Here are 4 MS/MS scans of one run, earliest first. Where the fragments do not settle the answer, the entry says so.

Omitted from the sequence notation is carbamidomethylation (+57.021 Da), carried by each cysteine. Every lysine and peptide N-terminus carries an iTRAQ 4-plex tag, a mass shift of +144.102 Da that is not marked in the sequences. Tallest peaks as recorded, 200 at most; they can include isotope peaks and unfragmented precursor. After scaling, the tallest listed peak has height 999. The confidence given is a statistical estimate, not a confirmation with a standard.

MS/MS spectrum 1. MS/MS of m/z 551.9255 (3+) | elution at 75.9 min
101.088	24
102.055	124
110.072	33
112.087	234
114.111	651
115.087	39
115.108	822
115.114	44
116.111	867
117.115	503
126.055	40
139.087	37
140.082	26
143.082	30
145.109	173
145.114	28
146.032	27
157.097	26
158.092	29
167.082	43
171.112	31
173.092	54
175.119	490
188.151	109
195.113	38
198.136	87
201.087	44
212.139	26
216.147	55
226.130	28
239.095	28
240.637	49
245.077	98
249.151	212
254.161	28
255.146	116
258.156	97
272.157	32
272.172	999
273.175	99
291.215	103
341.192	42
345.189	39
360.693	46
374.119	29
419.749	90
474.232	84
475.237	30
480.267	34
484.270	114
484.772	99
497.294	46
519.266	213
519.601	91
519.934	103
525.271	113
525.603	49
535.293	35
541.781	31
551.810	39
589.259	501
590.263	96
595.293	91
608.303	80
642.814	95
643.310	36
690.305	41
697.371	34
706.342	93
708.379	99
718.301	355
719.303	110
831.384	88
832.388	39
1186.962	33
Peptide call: unassigned

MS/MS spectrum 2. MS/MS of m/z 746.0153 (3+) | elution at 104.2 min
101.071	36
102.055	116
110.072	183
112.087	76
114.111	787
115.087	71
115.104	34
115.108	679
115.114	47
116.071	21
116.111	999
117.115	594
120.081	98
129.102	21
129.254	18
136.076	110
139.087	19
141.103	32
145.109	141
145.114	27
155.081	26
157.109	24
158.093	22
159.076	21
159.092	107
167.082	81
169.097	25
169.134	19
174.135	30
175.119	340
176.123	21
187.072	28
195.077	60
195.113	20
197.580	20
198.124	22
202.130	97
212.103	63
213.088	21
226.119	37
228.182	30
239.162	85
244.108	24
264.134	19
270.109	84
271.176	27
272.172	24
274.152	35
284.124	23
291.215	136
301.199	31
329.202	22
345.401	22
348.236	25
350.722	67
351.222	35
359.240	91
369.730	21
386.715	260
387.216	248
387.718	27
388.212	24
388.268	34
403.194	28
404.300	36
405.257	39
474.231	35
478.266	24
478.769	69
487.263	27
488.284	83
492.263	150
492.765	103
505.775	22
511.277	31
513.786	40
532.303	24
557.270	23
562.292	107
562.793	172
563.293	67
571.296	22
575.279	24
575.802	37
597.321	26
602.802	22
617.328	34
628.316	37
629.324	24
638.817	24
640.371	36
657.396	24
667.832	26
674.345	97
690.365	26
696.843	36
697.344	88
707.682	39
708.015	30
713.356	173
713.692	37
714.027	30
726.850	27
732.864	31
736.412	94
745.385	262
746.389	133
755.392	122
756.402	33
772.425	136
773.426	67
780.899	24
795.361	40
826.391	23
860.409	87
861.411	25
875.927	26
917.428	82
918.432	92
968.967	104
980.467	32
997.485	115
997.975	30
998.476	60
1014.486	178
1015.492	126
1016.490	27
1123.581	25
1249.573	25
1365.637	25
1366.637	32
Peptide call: not identified

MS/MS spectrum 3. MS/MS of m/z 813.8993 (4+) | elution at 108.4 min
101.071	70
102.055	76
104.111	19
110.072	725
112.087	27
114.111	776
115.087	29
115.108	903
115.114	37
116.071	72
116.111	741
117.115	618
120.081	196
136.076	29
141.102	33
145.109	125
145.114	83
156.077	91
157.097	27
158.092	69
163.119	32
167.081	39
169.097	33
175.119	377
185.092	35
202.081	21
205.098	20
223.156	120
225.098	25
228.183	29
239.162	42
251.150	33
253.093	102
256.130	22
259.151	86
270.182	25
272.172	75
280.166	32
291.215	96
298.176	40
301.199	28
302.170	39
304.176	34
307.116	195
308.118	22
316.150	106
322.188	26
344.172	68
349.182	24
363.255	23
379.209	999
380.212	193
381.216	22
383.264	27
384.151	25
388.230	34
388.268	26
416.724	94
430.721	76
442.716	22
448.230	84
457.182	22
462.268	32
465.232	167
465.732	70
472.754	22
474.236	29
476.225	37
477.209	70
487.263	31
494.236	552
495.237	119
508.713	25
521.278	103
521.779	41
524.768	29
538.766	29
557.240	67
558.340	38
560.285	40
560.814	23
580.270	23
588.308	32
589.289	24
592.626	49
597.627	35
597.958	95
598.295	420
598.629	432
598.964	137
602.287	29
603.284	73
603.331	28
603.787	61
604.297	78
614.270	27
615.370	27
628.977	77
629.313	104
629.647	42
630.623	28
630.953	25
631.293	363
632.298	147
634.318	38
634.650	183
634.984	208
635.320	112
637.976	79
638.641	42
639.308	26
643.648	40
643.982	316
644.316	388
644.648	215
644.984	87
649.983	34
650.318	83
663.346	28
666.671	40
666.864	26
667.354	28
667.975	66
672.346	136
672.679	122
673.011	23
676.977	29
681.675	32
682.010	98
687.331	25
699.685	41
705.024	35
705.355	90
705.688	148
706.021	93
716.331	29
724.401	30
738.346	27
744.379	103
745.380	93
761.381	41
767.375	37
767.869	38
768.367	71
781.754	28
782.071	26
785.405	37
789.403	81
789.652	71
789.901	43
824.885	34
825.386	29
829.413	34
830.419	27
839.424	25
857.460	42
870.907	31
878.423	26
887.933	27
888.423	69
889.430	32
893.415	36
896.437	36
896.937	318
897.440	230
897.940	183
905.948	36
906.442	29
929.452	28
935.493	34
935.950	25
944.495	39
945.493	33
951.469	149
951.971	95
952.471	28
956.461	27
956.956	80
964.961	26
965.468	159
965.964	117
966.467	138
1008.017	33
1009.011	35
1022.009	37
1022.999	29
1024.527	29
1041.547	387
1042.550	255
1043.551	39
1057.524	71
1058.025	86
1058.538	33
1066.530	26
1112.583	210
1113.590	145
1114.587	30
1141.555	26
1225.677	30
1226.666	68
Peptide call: none found

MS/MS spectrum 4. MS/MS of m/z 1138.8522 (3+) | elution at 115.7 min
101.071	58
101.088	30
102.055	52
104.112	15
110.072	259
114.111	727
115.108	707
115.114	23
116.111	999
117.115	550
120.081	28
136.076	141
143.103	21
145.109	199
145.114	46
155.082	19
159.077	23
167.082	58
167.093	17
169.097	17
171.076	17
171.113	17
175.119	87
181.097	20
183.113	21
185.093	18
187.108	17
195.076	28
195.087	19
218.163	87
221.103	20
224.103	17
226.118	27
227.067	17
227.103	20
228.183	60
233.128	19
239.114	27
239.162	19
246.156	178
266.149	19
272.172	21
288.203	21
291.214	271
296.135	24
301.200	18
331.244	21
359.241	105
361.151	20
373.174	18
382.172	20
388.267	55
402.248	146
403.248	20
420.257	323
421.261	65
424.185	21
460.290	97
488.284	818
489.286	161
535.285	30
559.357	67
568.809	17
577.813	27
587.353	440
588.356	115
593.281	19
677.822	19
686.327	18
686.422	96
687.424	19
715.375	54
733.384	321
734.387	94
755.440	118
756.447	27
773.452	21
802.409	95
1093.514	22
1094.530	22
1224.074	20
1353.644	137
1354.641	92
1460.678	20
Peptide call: no reliable match

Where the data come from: Source organism: Mus musculus. The study asks how type I interferon (IFN-α) changes protein phosphorylation in the brain. Primary mouse microglia and astrocytes were treated with IFN-α for 0, 5, 15 and 30 min, and cerebella of transgenic GIFN39 mice with brain-targeted IFN-α production were compared with wild-type mice. Conditions were multiplexed with isobaric labels, and peptides were split into phospho-enriched and non-phosphorylated populations with HILIC fractionation. Digestion protease: trypsin. Acquisition instrument: Q Exactive.